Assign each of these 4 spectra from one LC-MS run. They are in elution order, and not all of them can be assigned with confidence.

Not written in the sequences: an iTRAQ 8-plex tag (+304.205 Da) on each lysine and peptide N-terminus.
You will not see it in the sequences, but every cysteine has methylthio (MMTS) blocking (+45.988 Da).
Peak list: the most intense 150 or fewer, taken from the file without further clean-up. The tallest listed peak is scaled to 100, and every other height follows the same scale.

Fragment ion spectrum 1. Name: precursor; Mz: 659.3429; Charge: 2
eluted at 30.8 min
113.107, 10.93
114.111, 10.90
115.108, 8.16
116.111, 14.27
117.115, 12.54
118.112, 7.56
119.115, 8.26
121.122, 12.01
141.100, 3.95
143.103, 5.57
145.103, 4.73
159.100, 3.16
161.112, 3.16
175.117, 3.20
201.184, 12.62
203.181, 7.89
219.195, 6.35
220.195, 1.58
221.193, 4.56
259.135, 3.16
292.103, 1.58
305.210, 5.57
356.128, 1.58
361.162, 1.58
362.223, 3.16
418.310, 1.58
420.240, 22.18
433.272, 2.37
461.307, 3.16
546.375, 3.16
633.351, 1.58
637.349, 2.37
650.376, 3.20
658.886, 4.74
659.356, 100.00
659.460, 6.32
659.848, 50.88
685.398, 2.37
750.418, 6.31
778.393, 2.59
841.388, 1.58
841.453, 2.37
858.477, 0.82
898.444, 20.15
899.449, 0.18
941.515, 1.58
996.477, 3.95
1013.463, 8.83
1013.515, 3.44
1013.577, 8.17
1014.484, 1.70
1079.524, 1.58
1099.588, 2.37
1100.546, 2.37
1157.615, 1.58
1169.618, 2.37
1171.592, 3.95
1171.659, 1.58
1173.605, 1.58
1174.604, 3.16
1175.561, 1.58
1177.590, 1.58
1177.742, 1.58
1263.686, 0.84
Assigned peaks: none
Call: no peptide assigned

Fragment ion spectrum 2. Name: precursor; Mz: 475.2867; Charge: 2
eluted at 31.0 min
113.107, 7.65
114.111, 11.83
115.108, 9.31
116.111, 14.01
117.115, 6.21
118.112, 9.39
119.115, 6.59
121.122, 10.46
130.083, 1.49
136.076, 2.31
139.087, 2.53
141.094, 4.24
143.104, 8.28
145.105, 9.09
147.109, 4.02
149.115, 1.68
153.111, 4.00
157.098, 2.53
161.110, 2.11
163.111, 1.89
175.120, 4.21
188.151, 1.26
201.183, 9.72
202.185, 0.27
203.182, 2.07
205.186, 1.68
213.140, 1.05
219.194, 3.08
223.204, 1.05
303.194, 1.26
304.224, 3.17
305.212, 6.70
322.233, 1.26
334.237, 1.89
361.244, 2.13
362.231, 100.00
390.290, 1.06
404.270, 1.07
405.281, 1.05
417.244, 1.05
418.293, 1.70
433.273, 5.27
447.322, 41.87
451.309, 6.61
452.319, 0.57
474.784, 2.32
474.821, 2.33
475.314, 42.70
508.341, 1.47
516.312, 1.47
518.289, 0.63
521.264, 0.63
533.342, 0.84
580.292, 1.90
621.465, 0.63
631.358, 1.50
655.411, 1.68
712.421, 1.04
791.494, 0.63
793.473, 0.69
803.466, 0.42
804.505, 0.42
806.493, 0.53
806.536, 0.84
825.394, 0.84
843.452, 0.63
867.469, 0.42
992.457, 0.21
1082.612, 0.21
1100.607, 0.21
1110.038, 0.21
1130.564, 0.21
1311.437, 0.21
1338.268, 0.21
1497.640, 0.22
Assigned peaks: none
Call: unknown

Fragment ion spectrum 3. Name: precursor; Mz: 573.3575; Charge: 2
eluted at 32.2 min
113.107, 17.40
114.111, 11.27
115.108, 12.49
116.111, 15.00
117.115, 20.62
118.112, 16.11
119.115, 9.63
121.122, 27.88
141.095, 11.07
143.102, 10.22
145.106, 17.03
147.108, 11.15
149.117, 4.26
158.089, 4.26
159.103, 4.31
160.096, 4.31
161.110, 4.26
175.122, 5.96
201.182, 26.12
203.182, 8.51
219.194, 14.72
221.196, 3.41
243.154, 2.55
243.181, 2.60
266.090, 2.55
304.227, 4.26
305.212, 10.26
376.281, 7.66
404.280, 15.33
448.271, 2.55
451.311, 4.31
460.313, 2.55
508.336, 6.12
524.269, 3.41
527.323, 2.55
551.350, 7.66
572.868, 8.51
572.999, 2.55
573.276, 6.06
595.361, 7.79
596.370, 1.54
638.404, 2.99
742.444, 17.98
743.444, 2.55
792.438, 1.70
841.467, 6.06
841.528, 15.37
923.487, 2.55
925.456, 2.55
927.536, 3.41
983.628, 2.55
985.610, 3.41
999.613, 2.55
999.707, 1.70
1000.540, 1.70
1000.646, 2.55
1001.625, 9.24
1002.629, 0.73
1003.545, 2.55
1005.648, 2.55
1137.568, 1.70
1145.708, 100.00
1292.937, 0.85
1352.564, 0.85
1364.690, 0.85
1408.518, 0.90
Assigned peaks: none
Call: unassigned

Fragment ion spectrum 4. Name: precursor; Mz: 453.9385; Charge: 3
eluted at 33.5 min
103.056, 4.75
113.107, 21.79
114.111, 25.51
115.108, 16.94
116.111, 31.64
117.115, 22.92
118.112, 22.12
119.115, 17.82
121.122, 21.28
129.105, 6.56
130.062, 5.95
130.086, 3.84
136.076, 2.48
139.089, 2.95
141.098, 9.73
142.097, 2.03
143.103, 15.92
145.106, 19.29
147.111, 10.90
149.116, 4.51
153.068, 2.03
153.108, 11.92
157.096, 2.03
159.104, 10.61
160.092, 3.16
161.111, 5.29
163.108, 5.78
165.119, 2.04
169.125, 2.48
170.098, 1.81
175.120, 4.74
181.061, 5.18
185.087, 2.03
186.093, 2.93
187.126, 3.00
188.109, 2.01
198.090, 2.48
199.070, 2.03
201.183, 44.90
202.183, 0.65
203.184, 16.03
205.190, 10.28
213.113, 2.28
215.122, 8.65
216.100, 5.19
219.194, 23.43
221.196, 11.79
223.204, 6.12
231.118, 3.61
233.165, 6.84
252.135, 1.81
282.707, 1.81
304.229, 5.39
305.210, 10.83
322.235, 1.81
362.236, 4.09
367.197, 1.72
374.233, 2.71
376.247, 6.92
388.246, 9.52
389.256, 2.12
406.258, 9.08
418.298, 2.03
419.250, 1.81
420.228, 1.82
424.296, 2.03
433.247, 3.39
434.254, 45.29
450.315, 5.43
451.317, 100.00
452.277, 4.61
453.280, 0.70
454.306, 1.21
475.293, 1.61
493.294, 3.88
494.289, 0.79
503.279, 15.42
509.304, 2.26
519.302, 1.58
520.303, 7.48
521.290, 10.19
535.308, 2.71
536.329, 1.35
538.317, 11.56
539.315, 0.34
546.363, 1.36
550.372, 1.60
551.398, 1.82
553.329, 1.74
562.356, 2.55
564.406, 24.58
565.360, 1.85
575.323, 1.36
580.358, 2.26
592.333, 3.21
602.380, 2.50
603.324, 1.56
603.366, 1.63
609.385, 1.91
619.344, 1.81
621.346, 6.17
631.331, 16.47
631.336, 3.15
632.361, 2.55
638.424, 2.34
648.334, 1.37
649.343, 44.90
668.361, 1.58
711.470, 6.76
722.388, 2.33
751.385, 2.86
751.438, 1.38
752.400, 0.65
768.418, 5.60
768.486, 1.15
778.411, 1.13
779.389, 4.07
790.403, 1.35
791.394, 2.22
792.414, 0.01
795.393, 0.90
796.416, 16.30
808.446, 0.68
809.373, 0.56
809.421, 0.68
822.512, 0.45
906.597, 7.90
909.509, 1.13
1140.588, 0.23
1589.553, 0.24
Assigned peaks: 451.317 y1 +K, 564.406 y2 +I, 282.707 y2^2+, 711.470 y3 +F, 362.236 b1 +G, 520.303 b3 +TG, 649.343 b4 +E, 796.416 b5 +F, 909.509 b6 +I, 822.512 y4-18, 631.336 b4-18, 778.411 b5-18, 768.418 a5, 305.210 tag ion, 113.107 reporter, 114.111 reporter, 115.108 reporter, 116.111 reporter, 117.115 reporter, 118.112 reporter, 119.115 reporter, 121.122 reporter
Call: GTGEFIK (possible)

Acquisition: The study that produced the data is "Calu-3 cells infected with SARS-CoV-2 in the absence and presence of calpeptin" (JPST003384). The sample comes from Homo sapiens. The study examines how the proteome of the human lung adenocarcinoma cell line Calu-3 changes on SARS-CoV-2 infection. Infection was done with and without calpeptin, a cysteine protease inhibitor that acts on the viral protease Mpro and on host cathepsin L and calpain. Each sample was fractionated, apparently by cation exchange, and the fractions were analysed by LC-MS/MS. Sample conditions: strain: Calu-3; material: cells. The enzyme used for digestion was trypsin. MS used: TripleTOF 5600.